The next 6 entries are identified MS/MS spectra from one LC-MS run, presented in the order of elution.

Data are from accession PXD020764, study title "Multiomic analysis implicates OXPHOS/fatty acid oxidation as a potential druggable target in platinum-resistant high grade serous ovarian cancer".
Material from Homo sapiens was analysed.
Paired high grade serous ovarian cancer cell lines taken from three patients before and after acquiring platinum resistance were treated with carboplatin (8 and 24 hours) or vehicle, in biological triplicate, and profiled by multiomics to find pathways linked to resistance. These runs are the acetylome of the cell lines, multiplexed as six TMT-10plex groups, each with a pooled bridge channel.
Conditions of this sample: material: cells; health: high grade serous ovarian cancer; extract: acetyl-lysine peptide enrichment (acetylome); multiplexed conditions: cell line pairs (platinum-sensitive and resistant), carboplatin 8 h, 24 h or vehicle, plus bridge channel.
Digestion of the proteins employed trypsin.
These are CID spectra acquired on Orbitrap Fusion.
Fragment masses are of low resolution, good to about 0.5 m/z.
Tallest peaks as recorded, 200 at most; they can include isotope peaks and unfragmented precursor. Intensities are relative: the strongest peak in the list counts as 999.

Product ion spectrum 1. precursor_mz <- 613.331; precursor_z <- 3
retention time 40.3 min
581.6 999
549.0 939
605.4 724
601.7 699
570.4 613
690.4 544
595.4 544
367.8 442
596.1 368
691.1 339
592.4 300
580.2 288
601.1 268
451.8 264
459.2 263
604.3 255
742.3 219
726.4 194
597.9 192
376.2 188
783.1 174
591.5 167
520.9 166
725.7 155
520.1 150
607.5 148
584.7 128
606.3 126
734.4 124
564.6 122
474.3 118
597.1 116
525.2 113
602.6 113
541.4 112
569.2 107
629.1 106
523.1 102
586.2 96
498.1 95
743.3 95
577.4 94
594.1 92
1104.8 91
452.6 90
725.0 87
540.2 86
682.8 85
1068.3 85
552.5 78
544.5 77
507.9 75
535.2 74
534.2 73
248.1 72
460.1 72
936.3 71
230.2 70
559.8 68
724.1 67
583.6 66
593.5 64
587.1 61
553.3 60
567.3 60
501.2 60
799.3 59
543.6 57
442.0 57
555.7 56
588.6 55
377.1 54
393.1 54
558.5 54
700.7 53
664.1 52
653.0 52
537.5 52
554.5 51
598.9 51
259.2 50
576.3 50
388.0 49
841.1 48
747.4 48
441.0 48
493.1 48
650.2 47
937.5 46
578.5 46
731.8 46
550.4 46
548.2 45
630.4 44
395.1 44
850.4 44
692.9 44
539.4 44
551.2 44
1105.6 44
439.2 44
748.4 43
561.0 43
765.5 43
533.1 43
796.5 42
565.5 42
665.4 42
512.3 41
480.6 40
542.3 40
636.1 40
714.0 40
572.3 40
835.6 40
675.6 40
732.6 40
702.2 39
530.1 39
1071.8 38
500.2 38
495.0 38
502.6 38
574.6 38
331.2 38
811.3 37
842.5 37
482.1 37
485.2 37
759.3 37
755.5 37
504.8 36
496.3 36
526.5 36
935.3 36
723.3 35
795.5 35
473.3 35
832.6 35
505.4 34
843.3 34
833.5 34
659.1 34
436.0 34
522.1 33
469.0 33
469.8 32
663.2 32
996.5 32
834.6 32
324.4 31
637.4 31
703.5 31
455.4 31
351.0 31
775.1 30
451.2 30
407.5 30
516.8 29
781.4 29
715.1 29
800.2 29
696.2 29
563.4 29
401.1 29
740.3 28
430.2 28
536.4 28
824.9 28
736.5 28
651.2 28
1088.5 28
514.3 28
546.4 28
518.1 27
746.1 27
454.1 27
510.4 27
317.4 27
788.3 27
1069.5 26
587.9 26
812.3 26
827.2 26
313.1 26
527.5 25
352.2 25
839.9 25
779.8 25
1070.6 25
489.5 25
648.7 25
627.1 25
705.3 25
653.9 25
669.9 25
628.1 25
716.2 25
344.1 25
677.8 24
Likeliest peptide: [Acetyl]-SSGNAK[Acetyl]IGHPAPNFK[TMT6plex] (confidence 99%)
Measured neutral mass: 1836.971 Da
Residues the ladder does not order: P10-A11
Annotated peaks:
* 376.2 = y1 +K[TMT6plex]
* 523.1 = y2 +F
* 734.4 = y4 +PN
* 367.8 = y4^2+
* 451.8 = y6^2+ +PA
* 549.0 = y8^2+ +GH
* 605.4 = y9^2+ +I
* 690.4 = y10^2+ +K[Acetyl]
* 725.7 = y11^2+ +A
* 783.1 = y12^2+ +N
* 541.4 = y13^3+ +G
* 570.4 = y14^3+ +S
* 388.0 = b4
* 459.2 = b5 +A
* 629.1 = b6 +K[Acetyl]
* 742.3 = b7 +I
* 799.3 = b8 +G
* 601.7 = b12^2+
* 592.4 = b12-H2O^2+
* 607.5 = prec-H2O^3+
* 377.1 = y1 isotope
* 460.1 = b5 isotope
* 743.3 = b7 isotope
* 800.2 = b8 isotope

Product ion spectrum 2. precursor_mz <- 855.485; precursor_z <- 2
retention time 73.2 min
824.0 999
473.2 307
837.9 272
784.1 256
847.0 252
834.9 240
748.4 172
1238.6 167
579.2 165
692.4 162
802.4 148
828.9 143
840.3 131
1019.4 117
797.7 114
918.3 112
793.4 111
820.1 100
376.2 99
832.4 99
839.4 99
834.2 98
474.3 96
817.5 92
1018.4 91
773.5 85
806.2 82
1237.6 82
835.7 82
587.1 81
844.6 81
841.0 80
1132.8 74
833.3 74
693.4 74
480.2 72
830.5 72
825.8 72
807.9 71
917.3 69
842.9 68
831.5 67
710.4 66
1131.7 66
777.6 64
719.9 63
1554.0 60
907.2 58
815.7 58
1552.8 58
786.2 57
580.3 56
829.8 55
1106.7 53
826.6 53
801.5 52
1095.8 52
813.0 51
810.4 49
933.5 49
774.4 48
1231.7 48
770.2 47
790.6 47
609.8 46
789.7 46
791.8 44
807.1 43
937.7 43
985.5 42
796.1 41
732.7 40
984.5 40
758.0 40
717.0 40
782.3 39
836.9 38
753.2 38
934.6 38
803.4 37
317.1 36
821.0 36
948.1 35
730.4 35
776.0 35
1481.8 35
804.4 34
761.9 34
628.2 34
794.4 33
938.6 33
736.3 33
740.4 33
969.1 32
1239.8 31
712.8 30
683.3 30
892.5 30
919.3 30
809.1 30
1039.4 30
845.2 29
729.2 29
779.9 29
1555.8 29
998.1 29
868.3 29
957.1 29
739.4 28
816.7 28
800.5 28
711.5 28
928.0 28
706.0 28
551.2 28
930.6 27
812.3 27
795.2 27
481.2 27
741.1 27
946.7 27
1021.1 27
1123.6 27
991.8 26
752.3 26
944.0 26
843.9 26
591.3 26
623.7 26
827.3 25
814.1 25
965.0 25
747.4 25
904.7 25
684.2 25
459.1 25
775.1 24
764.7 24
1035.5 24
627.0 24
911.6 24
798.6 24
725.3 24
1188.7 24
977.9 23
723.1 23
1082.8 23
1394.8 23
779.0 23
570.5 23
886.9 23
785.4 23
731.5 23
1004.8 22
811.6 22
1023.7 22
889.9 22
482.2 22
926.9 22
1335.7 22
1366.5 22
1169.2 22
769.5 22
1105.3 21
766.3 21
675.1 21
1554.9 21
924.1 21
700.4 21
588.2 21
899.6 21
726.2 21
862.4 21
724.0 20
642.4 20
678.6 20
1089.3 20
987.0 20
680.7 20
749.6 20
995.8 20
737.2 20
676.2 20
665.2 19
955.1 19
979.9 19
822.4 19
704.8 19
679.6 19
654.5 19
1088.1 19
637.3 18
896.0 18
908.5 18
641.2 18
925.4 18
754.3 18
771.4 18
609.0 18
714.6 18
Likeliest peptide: [TMT6plex]-SYVITGSWNPK[TMT6plex] (confidence 99%)
Measured neutral mass: 1708.955 Da
Residues the ladder does not order: G6-S7
Annotated peaks:
* 376.2 = y1 +K[TMT6plex]
* 473.2 = y2 +P
* 587.1 = y3 +N
* 773.5 = y4 +W
* 1018.4 = y7 +TGS
* 317.1 = b1 +[TMT6plex]-S
* 480.2 = b2 +Y
* 579.2 = b3 +V
* 692.4 = b4 +I
* 793.4 = b5 +T
* 1123.6 = b8 +GSW
* 1237.6 = b9 +N
* 832.4 = b6-H2O
* 474.3 = y2 isotope
* 481.2 = b2 isotope
* 580.3 = b3 isotope
* 588.2 = y3 isotope
* 693.4 = b4 isotope
* 774.4 = y4 isotope
* 794.4 = b5 isotope

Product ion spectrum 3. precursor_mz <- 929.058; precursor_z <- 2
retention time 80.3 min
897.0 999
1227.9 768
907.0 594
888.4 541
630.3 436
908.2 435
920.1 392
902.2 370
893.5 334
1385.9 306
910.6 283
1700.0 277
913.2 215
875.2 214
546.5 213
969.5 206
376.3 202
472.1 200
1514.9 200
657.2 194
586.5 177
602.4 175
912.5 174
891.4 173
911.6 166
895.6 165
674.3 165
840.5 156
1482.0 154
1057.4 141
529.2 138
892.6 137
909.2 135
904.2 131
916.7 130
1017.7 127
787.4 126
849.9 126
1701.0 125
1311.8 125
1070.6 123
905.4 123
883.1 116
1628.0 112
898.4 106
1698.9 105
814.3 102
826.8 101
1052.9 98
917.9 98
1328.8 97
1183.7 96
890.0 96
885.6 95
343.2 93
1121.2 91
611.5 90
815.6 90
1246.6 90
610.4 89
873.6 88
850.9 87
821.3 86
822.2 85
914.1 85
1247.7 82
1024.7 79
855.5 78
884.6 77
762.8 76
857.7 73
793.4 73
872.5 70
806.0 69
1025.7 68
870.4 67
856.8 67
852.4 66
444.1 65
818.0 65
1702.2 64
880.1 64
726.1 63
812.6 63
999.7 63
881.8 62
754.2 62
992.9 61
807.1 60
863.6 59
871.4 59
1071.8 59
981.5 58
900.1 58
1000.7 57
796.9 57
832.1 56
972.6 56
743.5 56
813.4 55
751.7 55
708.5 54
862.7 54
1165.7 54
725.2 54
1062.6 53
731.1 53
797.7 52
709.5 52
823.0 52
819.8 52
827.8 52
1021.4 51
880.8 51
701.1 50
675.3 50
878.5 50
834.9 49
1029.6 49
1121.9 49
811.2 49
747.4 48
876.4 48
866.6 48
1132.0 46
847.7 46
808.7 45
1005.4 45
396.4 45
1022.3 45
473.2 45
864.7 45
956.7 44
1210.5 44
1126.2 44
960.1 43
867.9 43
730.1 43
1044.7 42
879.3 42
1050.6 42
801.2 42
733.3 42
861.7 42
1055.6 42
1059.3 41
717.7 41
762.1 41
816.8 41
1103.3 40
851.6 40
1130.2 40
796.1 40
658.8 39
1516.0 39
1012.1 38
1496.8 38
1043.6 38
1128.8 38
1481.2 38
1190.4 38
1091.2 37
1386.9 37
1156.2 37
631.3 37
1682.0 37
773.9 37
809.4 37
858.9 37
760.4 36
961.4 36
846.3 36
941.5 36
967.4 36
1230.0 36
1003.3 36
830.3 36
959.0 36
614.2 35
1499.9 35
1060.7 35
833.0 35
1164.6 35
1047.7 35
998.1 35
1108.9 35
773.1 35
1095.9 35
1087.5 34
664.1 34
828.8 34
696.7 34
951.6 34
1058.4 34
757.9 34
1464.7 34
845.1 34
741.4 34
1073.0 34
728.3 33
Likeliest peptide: [TMT6plex]-IEGTPLETIQK[Acetyl]K[TMT6plex] (confidence 99%)
Measured neutral mass: 1856.101 Da
Residues the ladder does not order: P5-L6
Annotated peaks:
* 376.3 = y1 +K[TMT6plex]
* 546.5 = y2 +K[Acetyl]
* 674.3 = y3 +Q
* 787.4 = y4 +I
* 888.4 = y5 +T
* 1017.7 = y6 +E
* 1227.9 = y8 +PL
* 1328.8 = y9 +T
* 1385.9 = y10 +G
* 1514.9 = y11 +E
* 343.2 = b1 +[TMT6plex]-I
* 472.1 = b2 +E
* 529.2 = b3 +G
* 630.3 = b4 +T
* 840.5 = b6 +PL
* 969.5 = b7 +E
* 1070.6 = b8 +T
* 1183.7 = b9 +I
* 1311.8 = b10 +Q
* 1482.0 = b11 +K[Acetyl]
* 1496.8 = y11-H2O
* 951.6 = b7-H2O
* 1165.7 = b9-H2O
* 602.4 = a4
* 920.1 = prec-H2O^2+
* 473.2 = b2 isotope
* 631.3 = b4 isotope
* 675.3 = y3 isotope
* 1071.8 = b8 isotope
* 1386.9 = y10 isotope
* 1516.0 = y11 isotope

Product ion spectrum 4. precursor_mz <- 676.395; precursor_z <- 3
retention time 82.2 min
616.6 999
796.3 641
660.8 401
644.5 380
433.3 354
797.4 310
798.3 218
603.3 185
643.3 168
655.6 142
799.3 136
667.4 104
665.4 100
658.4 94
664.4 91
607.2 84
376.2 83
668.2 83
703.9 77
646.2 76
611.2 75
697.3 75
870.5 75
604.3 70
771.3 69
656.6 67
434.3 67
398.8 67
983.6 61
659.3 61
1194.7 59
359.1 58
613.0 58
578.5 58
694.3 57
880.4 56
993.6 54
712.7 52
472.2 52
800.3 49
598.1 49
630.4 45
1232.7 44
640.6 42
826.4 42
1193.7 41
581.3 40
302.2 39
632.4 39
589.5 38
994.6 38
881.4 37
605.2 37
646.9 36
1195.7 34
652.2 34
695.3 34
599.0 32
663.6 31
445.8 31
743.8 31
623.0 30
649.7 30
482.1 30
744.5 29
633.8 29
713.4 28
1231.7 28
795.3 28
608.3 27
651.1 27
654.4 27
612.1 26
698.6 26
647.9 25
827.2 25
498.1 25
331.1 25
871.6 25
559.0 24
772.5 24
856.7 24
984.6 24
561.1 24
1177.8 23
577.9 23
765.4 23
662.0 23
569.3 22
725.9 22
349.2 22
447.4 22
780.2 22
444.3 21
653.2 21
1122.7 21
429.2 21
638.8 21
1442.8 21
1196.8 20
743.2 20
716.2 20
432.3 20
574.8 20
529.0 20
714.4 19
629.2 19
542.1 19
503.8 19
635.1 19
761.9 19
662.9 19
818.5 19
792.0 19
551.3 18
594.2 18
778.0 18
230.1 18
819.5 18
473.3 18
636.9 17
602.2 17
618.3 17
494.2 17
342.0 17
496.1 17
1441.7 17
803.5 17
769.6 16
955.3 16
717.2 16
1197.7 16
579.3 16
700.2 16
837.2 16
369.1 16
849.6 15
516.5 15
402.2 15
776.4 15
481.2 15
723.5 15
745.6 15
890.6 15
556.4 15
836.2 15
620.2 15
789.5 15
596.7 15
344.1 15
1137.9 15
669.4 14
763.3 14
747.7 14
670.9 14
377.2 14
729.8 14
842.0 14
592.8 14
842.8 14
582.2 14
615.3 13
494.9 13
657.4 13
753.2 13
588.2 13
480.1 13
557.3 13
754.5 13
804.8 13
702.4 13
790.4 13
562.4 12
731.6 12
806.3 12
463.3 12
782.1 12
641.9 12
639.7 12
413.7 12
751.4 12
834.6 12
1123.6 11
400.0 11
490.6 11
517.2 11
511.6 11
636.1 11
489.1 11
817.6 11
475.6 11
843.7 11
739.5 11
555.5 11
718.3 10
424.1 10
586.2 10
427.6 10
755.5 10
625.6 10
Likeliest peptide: [TMT6plex]-NPQAGVPPFSSLK[Acetyl]GK[TMT6plex] (confidence 99%)
Measured neutral mass: 2026.163 Da
Residues the ladder does not order: N1-A4, P7-L12
Annotated peaks:
* 376.2 = y1 +K[TMT6plex]
* 433.3 = y2 +G
* 603.3 = y3 +K[Acetyl]
* 1231.7 = y9
* 616.6 = y9^2+
* 694.3 = y11^2+ +GV
* 697.3 = b5
* 796.3 = b6 +V
* 826.4 = b14^2+
* 607.2 = y9-H2O^2+
* 377.2 = y1 isotope
* 434.3 = y2 isotope
* 604.3 = y3 isotope
* 797.4 = b6 isotope

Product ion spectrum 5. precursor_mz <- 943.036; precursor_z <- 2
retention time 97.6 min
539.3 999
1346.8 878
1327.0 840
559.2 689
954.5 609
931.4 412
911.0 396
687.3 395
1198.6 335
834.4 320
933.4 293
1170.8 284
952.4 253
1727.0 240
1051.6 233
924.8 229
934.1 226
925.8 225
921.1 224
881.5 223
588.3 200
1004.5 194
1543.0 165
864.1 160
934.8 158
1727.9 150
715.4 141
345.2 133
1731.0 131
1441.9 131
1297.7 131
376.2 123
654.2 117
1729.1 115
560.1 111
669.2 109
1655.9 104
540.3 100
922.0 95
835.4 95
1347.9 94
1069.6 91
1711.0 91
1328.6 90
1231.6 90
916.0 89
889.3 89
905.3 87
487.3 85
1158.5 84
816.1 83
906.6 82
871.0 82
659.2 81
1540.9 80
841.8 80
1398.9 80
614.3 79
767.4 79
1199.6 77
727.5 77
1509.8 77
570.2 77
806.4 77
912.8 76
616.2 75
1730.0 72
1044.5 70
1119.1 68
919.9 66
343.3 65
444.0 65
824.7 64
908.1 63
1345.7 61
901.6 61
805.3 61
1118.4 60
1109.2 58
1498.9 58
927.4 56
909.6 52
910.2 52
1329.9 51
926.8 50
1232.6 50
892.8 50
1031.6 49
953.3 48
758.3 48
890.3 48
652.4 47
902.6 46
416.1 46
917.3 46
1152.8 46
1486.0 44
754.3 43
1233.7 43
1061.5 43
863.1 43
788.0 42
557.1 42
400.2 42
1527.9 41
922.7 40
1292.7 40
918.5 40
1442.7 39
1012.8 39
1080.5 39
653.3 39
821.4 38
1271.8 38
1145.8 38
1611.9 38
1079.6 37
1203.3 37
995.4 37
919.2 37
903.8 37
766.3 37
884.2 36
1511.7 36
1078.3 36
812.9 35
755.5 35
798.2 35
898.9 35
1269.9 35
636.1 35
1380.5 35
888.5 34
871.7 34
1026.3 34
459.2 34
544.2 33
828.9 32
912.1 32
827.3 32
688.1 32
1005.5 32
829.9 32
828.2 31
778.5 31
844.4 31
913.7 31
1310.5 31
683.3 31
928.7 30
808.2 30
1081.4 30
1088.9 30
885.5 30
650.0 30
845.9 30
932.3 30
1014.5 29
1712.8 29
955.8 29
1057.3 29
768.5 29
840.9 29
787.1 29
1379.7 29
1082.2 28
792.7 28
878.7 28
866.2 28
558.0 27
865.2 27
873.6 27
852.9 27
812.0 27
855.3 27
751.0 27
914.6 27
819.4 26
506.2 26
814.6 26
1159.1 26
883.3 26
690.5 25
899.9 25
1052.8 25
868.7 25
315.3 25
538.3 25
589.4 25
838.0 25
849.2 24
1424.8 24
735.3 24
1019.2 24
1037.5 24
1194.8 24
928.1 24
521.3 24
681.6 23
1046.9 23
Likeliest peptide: [TMT6plex]-DVDGVTDINLGK[Acetyl]LVR (confidence 99%)
Measured neutral mass: 1884.057 Da
Residues the ladder does not order: K12-L13
Annotated peaks:
* 614.3 = y5
* 727.5 = y6 +L
* 954.5 = y8 +IN
* 1069.6 = y9 +D
* 1170.8 = y10 +T
* 1327.0 = y12 +GV
* 1441.9 = y13 +D
* 1540.9 = y14 +V
* 345.2 = b1 +[TMT6plex]-D
* 559.2 = b3 +VD
* 616.2 = b4 +G
* 715.4 = b5 +V
* 816.1 = b6 +T
* 931.4 = b7 +D
* 1044.5 = b8 +I
* 1158.5 = b9 +N
* 1328.6 = b11 +LG
* 1611.9 = b13 +K[Acetyl]L
* 1711.0 = b14 +V
* 539.3 = y4-H2O
* 1051.6 = y9-H2O
* 416.1 = a2
* 588.3 = a4
* 687.3 = a5
* 934.1 = prec-H2O^2+
* 540.3 = y4-H2O isotope
* 560.1 = b3 isotope
* 932.3 = b7 isotope
* 1442.7 = y13 isotope

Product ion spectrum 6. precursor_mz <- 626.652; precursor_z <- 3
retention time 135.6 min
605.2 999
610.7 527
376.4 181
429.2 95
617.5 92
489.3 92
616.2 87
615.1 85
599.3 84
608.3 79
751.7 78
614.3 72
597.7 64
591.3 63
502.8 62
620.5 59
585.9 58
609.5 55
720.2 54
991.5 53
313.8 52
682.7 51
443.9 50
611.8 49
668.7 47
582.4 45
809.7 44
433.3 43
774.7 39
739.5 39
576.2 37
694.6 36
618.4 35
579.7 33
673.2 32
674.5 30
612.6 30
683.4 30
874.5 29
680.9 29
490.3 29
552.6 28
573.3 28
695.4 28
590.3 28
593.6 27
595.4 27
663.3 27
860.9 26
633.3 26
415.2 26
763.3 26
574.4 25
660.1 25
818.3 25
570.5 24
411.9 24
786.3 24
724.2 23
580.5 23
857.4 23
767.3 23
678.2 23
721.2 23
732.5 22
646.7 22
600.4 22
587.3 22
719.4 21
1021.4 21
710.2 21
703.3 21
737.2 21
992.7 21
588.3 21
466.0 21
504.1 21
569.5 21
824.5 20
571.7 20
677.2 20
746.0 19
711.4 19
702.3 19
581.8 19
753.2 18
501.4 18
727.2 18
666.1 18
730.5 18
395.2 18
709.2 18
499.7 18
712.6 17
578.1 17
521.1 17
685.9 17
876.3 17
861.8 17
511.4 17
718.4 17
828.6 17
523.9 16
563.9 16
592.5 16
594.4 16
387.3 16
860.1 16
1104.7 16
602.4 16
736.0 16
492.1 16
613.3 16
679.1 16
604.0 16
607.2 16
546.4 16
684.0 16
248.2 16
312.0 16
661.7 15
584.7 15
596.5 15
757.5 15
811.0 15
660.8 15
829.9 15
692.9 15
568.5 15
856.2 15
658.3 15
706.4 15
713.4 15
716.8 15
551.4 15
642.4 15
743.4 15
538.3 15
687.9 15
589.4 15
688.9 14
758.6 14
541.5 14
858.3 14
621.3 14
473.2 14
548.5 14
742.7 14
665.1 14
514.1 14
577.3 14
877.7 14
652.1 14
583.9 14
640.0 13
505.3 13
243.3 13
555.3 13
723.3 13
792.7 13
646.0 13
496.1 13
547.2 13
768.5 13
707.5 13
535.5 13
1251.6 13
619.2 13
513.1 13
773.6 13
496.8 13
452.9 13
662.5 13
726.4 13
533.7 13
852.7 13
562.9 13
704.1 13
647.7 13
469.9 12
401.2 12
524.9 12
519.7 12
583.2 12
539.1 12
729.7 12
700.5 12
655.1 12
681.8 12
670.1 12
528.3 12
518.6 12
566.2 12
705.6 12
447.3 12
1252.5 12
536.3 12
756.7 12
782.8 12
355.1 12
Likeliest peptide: [TMT6plex]-DEVFHFFNVLASHS (confidence 90%)
Measured neutral mass: 1876.934 Da
Residues the ladder does not order: D1-V3, F7-S14
Annotated peaks:
* 874.5 = y8
* 1021.4 = y9 +F
* 573.3 = b3 +[TMT6plex]-DEV
* 720.2 = b4 +F
* 429.2 = b5^2+ or y8-NH3^2+
* 721.2 = b4 isotope